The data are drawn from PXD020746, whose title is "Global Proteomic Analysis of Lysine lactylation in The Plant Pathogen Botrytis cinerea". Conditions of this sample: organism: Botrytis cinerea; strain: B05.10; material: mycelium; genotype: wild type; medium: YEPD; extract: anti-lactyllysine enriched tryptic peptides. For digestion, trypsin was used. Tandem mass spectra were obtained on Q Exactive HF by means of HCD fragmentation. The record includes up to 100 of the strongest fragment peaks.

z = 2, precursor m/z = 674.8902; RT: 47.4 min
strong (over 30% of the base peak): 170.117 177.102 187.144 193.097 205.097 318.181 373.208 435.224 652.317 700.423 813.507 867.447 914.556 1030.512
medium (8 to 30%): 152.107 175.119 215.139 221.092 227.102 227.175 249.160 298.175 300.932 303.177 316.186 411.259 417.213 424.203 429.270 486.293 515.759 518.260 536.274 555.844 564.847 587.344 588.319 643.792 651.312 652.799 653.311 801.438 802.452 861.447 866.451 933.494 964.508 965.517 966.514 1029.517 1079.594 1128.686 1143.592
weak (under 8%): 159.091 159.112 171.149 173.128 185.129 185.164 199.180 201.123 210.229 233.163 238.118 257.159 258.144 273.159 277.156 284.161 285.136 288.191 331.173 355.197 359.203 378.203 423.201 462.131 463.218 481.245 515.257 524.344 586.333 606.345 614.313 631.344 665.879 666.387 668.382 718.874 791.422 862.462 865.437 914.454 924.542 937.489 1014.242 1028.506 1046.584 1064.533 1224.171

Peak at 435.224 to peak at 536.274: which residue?
The residue mass of threonine (T) is 101.048, which matches the gap of 101.050.

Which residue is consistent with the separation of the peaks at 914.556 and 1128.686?
The residue mass of lysine (K) with hydroxyisobutyrylation is 214.132, which matches the gap of 214.130.

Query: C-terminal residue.
Lysine (K).

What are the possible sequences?
GYK(+86.04)TIITLPEK, 90%

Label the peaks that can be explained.
373.208: y3, 486.293: y4, 587.344: y5, 700.423: y6, 813.507: y7, 914.556: y8, 1128.686: y9, 564.847: y9^2+, 221.092: b2, 435.224: b3, 536.274: b4, 258.144: y2-H2O, 355.197: y3-H2O, 555.844: y9-H2O^2+, 417.213: b3-H2O, 518.260: b4-H2O, 631.344: b5-H2O, 193.097: a2, 665.879: prec-H2O^2+, 411.259: int. K(+86.04)TI-H2O, 429.270: int. K(+86.04)TI, 666.387: prec-H2O^2+ isotope

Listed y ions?
y3, y4, y5, y6, y7, y8 and y9.